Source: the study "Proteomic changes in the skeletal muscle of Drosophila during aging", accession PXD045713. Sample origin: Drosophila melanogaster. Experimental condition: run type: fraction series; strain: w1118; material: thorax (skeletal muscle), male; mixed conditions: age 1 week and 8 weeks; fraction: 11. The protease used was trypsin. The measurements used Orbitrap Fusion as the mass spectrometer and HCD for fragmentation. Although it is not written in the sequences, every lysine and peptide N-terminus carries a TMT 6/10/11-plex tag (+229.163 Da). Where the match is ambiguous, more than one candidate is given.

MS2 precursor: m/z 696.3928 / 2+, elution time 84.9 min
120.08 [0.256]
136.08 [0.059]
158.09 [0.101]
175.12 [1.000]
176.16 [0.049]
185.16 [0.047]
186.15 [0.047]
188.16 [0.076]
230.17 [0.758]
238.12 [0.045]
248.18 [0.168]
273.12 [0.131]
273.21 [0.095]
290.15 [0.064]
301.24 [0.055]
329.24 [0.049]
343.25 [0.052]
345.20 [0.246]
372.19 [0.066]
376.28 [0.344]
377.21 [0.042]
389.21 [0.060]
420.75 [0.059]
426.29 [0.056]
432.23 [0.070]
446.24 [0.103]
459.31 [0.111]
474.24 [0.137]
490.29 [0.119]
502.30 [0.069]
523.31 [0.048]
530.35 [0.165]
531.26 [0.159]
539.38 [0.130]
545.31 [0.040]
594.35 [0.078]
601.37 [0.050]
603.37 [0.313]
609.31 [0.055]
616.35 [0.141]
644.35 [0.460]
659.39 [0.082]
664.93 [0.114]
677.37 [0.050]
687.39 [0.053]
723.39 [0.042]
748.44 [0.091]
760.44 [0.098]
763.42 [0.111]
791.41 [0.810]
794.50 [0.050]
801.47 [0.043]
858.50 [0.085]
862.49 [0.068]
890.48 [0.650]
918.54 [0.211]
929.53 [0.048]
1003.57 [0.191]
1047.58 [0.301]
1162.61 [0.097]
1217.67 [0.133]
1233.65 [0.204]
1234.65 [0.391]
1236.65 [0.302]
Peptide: DEGLFVIVDR (99%)
Mods: only the fixed ones
Monoisotopic mass: 1390.7659 Da
Bonds covered: 9 of 9
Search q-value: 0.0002
From protein: GH05617p (Dmel\CG5783, Q9VJ98)
Location: 62-71
Organism: Drosophila melanogaster
Observed mass: 1390.771 Da
Order not fixed by the main ion series: none
Fragment assignments: 175.12 -> y1 | 791.41 -> b5 | 230.17 -> intact tag | 890.48 -> b6 | 644.35 -> b4 | 1047.58 -> y9 | 120.08 -> immonium F | 345.20 -> b1 | 918.54 -> y8 | 1003.57 -> b7 | 531.26 -> b3 | 616.35 -> a4 | 474.24 -> b2 | 1217.67 -> b9 | 273.12 -> y2-NH3 | 763.42 -> a5 | 446.24 -> a2 | 158.09 -> y1-NH3 | 748.44 -> y6 | 502.30 -> y4 | 862.49 -> a6 | 372.19 -> y3-NH3 | 290.15 -> y2 | 389.21 -> y3 | 687.39 -> parent-H2O^2 | 601.37 -> y5